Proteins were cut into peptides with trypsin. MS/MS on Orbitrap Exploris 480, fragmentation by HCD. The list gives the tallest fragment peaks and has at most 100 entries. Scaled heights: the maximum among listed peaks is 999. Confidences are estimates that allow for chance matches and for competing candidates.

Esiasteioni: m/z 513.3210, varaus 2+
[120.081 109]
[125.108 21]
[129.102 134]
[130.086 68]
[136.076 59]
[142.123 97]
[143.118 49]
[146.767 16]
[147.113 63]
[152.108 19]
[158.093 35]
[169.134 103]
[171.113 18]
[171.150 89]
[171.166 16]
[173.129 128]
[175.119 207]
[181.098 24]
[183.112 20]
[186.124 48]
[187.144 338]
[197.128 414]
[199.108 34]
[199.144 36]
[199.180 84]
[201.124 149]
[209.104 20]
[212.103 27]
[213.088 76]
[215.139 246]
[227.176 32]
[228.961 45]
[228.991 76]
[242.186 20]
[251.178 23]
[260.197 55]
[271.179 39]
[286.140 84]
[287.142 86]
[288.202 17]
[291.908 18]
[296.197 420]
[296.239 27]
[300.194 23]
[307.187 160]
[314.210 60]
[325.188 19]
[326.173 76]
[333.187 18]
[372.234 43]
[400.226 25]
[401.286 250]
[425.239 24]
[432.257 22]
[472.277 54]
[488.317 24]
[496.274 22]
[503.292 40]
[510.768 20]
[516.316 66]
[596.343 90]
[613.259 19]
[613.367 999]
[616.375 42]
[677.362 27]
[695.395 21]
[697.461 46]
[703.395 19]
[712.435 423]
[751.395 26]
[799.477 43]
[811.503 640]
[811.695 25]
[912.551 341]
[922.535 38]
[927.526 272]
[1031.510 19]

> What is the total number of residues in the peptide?
Its length is 9 residues.

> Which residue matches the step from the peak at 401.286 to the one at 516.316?
The residue mass of aspartate (D) is 115.027, which matches the gap of 115.030.

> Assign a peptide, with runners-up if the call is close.
ITVVPDIIR
Confidence in the match: almost certain, 99%

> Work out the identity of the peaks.
158.093: y1-NH3
171.150: int. VV-CO
173.129: int. TV-CO
175.119: y1
183.112: int. TV-H2O
187.144: a2
197.128: b2-H2O
199.144: int. VV
199.180: int. II-CO
201.124: int. TV
213.088: int. PD
215.139: b2
227.176: int. II
271.179: y2-NH3
288.202: y2
296.197: b3-H2O
300.194: int. TVV
307.187: y5^2
314.210: b3
326.173: int. PDI
401.286: y3
425.239: int. VPDI
516.316: y4
596.343: y5-NH3
613.367: y5
712.435: y6
811.503: y7
912.551: y8

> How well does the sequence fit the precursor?
Theoretical m/z 513.3213; mass error -0.6 ppm.

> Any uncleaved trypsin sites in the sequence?
Missed sites: 0.

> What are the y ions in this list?
y1, y2, y3, y4, y5, y6, y7 and y8.